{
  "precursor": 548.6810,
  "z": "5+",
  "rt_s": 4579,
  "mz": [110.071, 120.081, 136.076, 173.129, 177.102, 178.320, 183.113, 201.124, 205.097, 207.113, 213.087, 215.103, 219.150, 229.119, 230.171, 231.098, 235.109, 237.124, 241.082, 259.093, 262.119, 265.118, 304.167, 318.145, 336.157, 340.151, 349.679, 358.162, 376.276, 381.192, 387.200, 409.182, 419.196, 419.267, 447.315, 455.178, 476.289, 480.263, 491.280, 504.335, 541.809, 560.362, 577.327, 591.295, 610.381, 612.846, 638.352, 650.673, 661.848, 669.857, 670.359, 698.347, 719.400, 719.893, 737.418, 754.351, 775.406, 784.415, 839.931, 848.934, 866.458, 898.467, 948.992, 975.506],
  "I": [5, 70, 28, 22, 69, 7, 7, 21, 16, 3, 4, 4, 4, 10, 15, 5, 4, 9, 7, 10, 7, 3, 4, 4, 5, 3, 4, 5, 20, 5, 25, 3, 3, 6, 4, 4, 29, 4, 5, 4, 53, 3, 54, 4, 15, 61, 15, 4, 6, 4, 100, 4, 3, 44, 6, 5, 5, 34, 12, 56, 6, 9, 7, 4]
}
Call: GFGFVTYATVEEVDAAMNARPHK[+229.1629], very strong, 99%
Modified residues: a TMT 6/10/11-plex tag on K23 | Formula: C120[13C]4H188N31[15N]O36S | Theoretical neutral mass: 2738.3689 Da | Precursor error: -0.1 ppm | Explained intensity: 87% | Bonds covered: 14 of 22 | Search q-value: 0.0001 | Order not fixed by the main ion series: G1-F2, F4-A8, A19-H22
Peak assignments: y10^2 = 670.36, immonium F = 120.08, a2 = 177.10, y9^2 = 612.85, y13^2 = 848.93, y8^2 = 577.33, y7^2 = 541.81, y11^2 = 719.89, y12^2 = 784.42, y6^2 = 476.29, immonium Y = 136.08, internal-VT-CO = 173.13, internal-VT = 201.12, y1 = 376.28, b2 = 205.10, intact tag = 230.17, y13-H2O^2 = 839.93, internal-EE = 259.09, internal-VE = 229.12, internal-TY-CO = 237.12, y14^2 = 898.47, internal-EE-H2O = 241.08, b3 = 262.12, internal-VT-H2O = 183.11, y15^2 = 948.99, y5^2 = 419.27, y10-NH3^2 = 661.85, internal-VEE = 358.16, internal-TYA = 336.16, b7-H2O = 754.35, y12-H2O^2 = 775.41, immonium H = 110.07, internal-EE-CO = 231.10, y11^3 = 480.26, y16-H2O^2 = 975.51, internal-YA = 235.11, internal-TYA-H2O = 318.15, b6-H2O = 591.30, internal-GFV = 304.17, internal-VD = 215.10, internal-TY = 265.12, internal-YA-CO = 207.11, internal-VEE-H2O = 340.15

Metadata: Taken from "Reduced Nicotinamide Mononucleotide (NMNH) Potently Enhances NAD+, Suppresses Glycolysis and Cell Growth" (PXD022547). The sample was taken from Homo sapiens. Conditions of this sample: material: cultured cells. Digestion of the proteins employed trypsin. Spectra from Orbitrap Fusion Lumos, fragmentation method HCD.